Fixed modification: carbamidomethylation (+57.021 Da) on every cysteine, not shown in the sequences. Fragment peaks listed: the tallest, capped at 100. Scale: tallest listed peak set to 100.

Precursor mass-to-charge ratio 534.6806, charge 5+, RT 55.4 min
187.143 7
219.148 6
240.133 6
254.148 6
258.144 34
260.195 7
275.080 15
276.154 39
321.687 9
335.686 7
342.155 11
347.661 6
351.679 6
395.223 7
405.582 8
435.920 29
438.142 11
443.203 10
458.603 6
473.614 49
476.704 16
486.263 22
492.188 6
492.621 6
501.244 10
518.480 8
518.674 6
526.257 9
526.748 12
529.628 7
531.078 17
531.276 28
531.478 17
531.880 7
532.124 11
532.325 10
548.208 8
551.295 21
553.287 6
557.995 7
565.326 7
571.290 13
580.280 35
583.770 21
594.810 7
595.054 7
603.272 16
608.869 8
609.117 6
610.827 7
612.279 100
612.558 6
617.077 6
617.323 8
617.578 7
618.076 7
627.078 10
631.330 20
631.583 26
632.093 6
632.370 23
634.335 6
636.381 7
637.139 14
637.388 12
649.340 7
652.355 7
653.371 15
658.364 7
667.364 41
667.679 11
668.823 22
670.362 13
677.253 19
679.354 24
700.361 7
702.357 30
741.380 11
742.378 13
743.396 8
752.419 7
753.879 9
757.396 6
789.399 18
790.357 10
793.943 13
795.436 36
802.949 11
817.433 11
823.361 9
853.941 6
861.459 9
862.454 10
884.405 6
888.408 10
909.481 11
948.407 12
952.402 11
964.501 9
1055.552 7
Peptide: FGHTKVFFKAGLLGTLEEM(+15.99)RDEK (99%)
Modified residues: oxidation on M19 | Calculated monoisotopic mass: 2668.3683 Da | Precursor mass error: -0.6 ppm | Matched intensity: 44% | Bond coverage: 17 of 22 | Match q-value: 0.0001 | Protein's organism: Mus musculus
Assignments:
- 258.14: y(2)-H2O
- 276.15: y(2)
- 335.69: b(6)++
- 342.16: b(3)
- 347.66: y(5)++
- 443.20: b(4)
- 476.70: y(7)++
- 531.08: p-H2O^5
- 531.28: p-NH3^5
- 531.48: p-NH3^5 iso1
- 548.21: int(EM(+15.99)RD)
- 553.29: b(5)-H2O
- 571.29: b(5)
- 580.28: y(10)-CH4SO++
- 583.77: y(9)++
- 603.27: y(10)-H2O++
- 610.83: b(11)++
- 612.28: y(10)++
- 652.36: b(6)-H2O
- 658.36: b(12)-H2O++
- 667.36: b(12)++
- 668.82: y(11)++
- 670.36: b(6)
- 700.36: y(18)+++
- 752.42: b(14)++
- 753.88: y(13)++
- 757.40: y(14)-CH4SO++
- 789.40: y(14)++
- 793.94: b(15)-H2O++
- 802.95: b(15)++
- 817.43: b(7)
- 823.36: y(6)
- 888.41: y(7)-CH4SO
- 952.40: y(7)
- 964.50: b(8)

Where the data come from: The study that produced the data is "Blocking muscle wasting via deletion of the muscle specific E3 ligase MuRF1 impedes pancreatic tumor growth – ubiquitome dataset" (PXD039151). Sample: Mus musculus. Experimental condition: material: tibialis anterior muscle (pooled); extract: diGly (K-ε-GG) ubiquitin remnant peptide enrichment. Proteins were subjected to digestion with trypsin. Which instrument and fragmentation? Orbitrap Fusion Lumos and HCD.